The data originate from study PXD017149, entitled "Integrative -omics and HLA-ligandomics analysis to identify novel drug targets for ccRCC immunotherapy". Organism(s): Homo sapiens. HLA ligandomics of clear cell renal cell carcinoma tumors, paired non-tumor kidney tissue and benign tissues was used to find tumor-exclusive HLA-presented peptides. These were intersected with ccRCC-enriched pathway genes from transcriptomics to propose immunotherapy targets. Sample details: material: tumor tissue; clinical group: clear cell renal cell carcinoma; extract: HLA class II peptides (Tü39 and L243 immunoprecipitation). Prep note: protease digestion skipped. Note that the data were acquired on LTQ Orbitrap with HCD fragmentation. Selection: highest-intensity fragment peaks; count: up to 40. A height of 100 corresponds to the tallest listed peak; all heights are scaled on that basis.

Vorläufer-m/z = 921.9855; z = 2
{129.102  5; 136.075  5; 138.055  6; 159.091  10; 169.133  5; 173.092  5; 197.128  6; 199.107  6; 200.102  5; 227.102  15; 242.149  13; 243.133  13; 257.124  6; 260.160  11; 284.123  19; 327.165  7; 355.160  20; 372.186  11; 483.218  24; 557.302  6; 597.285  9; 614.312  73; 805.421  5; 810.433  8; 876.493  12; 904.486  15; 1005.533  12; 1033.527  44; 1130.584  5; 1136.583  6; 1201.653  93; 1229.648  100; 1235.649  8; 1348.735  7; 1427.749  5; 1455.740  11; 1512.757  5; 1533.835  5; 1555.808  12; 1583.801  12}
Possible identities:
1) RLTGEFTVEPVPEGAQL 99%
Formula: C82H131N21O27; Monoisotopic mass: 1841.9523 Da; Error: +2.2 ppm; Explained intensity: 89%; Measured neutral mass: 1841.956 Da
Matched peaks:
{129.102  5 none; 136.075  5 none; 138.055  6 none; 159.091  10 none; 169.133  5 internal PV-CO; 173.092  5 none; 197.128  6 internal PV; 199.107  6 internal EP-CO; 200.102  5 internal AQ; 227.102  15 internal EP; 242.149  13 y2-H2O+; 243.133  13 y2-NH3+; 257.124  6 internal GAQ; 260.160  11 y2+; 284.123  19 internal PEG; 327.165  7 none; 355.160  20 internal PEGA; 372.186  11 none; 483.218  24 internal PEGAQ; 557.302  6 b5+; 597.285  9 y6-NH3+; 614.312  73 y6+; 805.421  5 b7+; 810.433  8 y8+; 876.493  12 a8+; 904.486  15 b8+; 1005.533  12 a9+; 1033.527  44 b9+; 1130.584  5 b10+; 1136.583  6 none; 1201.653  93 a11+; 1229.648  100 b11+; 1235.649  8 none; 1348.735  7 none; 1427.749  5 a13+; 1455.740  11 b13+; 1512.757  5 b14+; 1533.835  5 none; 1555.808  12 a15+; 1583.801  12 b15+}